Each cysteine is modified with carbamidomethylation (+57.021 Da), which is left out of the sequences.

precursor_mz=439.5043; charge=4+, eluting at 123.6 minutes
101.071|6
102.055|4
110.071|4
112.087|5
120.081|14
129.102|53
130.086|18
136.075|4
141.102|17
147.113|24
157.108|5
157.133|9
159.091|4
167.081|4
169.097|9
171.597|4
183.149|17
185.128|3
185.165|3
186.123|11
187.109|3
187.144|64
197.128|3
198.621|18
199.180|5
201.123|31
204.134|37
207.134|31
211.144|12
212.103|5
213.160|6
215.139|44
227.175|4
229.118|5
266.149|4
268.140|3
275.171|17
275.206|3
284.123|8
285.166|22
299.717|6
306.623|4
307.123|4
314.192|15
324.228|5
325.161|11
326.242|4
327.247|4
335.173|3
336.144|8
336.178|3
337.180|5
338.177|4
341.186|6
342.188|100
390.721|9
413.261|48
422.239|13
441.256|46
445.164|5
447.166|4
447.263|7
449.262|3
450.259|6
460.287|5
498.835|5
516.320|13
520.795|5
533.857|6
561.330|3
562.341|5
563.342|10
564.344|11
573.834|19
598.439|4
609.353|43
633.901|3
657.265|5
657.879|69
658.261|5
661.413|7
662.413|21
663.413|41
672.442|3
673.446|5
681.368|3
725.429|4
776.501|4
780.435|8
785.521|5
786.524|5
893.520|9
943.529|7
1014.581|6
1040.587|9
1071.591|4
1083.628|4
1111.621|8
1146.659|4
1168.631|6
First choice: RQGVPADQLRVIFAGK
Conf.: high, 99%
Other possibilities: -
Modified residues: none
Monoisotopic mass: 1753.9951 Da
Matched intensity: 46%
From protein: E3 ubiquitin-protein ligase parkin (PRKN, O60260)
Location: 33-48
Precursor neutral mass: 1753.988 Da
Fragment annotation: [(147.11, "y1"), (204.13, "y2"), (275.17, "y3"), (422.24, "y4"), (516.32, "y9++"), (1146.66, "y10"), (573.83, "y10++"), (657.88, "y12++"), (285.17, "b2"), (342.19, "b3"), (171.60, "b3++"), (441.26, "b4"), (129.10, "y1-H2O"), (130.09, "y1-NH3"), (186.12, "y2-H2O"), (187.11, "y2-NH3"), (268.14, "b2-NH3"), (325.16, "b3-NH3"), (314.19, "a3"), (413.26, "a4"), (284.12, "int PAD"), (681.37, "int PADQLR"), (101.07, "imm Q"), (112.09, "imm R-NH3"), (120.08, "imm F")]

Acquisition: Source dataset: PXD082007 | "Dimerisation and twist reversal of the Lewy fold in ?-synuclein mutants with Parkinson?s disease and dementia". Derived from Homo sapiens. Recorded for this sample: material: brain; extract: sarkosyl-insoluble fraction; method: label-free LC-MS/MS, Q Exactive Plus. Digested with trypsin. Fragmentation method: HCD.